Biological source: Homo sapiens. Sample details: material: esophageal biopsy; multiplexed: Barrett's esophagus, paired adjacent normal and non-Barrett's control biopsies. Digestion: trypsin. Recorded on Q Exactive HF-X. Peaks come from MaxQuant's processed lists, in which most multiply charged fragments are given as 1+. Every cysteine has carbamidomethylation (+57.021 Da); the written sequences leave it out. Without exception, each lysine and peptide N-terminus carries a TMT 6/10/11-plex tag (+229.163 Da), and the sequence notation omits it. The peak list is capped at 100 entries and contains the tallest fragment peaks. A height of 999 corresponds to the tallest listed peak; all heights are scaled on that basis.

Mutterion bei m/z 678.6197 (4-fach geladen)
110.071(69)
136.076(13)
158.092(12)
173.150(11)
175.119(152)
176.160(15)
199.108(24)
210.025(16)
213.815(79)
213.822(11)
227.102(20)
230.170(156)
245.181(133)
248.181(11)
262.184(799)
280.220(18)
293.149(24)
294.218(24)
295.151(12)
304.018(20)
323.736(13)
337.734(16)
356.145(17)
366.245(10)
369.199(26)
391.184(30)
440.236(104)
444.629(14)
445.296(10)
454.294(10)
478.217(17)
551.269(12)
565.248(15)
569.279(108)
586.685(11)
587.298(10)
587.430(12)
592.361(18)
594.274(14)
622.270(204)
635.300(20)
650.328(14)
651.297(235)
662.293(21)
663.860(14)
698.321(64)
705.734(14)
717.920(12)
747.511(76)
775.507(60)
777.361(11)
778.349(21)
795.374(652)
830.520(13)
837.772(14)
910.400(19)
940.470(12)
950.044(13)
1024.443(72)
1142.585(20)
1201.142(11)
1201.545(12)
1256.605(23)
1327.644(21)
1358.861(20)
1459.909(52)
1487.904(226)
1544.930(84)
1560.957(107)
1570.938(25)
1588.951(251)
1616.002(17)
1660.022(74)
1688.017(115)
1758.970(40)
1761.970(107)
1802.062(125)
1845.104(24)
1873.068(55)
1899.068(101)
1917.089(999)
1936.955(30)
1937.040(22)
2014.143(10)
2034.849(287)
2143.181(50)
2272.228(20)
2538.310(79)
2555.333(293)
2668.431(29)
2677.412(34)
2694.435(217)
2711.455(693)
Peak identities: 175.119 is y1 | 369.199 is y3 | 440.236 is y4 | 569.279 is y5 | 698.321 is y6 | 795.374 is y7 | 910.400 is y8 | 1024.443 is y9 | 1936.955 is y15 | 587.430 is b1 | 294.218 is b1(2+) | 337.734 is b2(2+) | 775.507 is b3 | 1358.861 is b6 | 1487.904 is b7 | 1588.951 is b8 | 1688.017 is b9 | 1802.062 is b10 | 1917.089 is b11 | 2014.143 is b12 | 2143.181 is b13 | 2272.228 is b14 | 158.092 is y1-NH3 | 295.151 is y2-NH3 | 551.269 is y5-H2O | 777.361 is y7-H2O | 778.349 is y7-NH3 | 1570.938 is b8-H2O | 1899.068 is b11-H2O | 950.044 is b11-H2O(2+) | 747.511 is a3 | 1459.909 is a7 | 1560.957 is a8 | 1660.022 is a9 | 2711.455 is p | 199.108 is TP internal | 227.102 is PE internal | 356.145 is PEE internal | 110.071 is immonium H | 230.170 is whole tag
Candidate: KSTPKEETVNDPEEAGHR (99%)
Modifications: only the fixed ones
Monoisotopic mass: 2710.4495 Da
Precursor mass error: +0.1 ppm
Backbone bonds with an ion: 14 of 17
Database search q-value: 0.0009
Source protein: Nucleolar protein 56 (NOP56, O00567)
Measured neutral mass: 2710.450 Da
Stretches of unproven order: P4-E6, G16-H17